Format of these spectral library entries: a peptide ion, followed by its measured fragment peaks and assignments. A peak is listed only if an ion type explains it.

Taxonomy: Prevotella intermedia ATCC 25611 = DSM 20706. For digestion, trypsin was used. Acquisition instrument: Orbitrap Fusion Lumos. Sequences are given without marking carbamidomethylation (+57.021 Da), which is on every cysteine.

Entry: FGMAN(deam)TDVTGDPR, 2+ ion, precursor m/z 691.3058
mz=272.171; ab=100; label=y2
mz=975.436; ab=21; label=y9
mz=104.052; ab=14; label=M immonium
mz=1046.473; ab=11; label=y10
mz=336.137; ab=11; label=b3
mz=205.097; ab=8; label=b2
mz=120.080; ab=8; label=F immonium
mz=860.409; ab=7; label=y8
mz=759.362; ab=7; label=y7
mz=175.118; ab=5; label=y1
mz=545.268; ab=5; label=y5
mz=644.336; ab=5; label=y6
mz=1234.535; ab=3; label=y12
mz=255.145; ab=2; label=y2-NH3
mz=260.106; ab=2; label=internal GMA
mz=189.069; ab=2; label=internal GM
mz=407.174; ab=2; label=b4
mz=332.108; ab=2; label=internal N(deam)TD
mz=431.177; ab=2; label=internal N(deam)TDV
mz=177.102; ab=2; label=a2
mz=379.180; ab=2; label=a4
mz=958.412; ab=1; label=y9-NH3
mz=1110.439; ab=1; label=b11
mz=444.220; ab=1; label=y4
mz=254.161; ab=1; label=y2-H2O
mz=203.085; ab=1; label=internal MA
mz=175.089; ab=1; label=internal MA-CO
mz=1177.511; ab=1; label=y11
Est. probability: 0.99

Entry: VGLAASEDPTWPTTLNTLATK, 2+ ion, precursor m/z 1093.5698
mz=1059.603; ab=100; label=y10
mz=1443.781; ab=57; label=y13
mz=313.187; ab=21; label=internal GLAA
mz=647.372; ab=16; label=y6
mz=1245.682; ab=16; label=y11
mz=270.181; ab=15; label=b3
mz=242.150; ab=12; label=internal GLA
mz=313.224; ab=12; label=a4
mz=1559.811; ab=12; label=y14 M+1
mz=743.357; ab=12; label=b8
mz=384.261; ab=12; label=a5
mz=341.219; ab=12; label=b4
mz=1558.804; ab=11; label=y14
mz=1426.769; ab=11; label=y13-NH3
mz=610.320; ab=9; label=b7-H2O
mz=319.198; ab=9; label=y3
mz=760.456; ab=9; label=y7
mz=1774.885; ab=8; label=y16
mz=412.256; ab=8; label=b5
mz=861.503; ab=8; label=y8
mz=1042.584; ab=8; label=y10-NH3
mz=403.146; ab=8; label=internal ASED
mz=1425.770; ab=7; label=y13-H2O
mz=533.329; ab=7; label=y5
mz=725.345; ab=6; label=b8-H2O
mz=332.109; ab=6; label=internal SED
mz=628.332; ab=6; label=b7
mz=248.161; ab=5; label=y2
mz=1346.729; ab=5; label=y12
mz=1688.849; ab=5; label=y15 M+1
mz=228.135; ab=5; label=internal LN
mz=962.553; ab=5; label=y9
mz=385.188; ab=5; label=internal PTW
mz=527.283; ab=5; label=internal PTTLN
mz=1041.594; ab=5; label=y10-H2O
mz=147.113; ab=5; label=y1
mz=432.283; ab=5; label=y4
mz=185.128; ab=4; label=internal LA
mz=1109.530; ab=4; label=b11-H2O
mz=400.219; ab=3; label=internal NTLA
mz=1687.841; ab=3; label=y15
mz=481.277; ab=3; label=b6-H2O
mz=171.112; ab=3; label=internal GL
mz=941.455; ab=3; label=b10
Est. probability: 0.99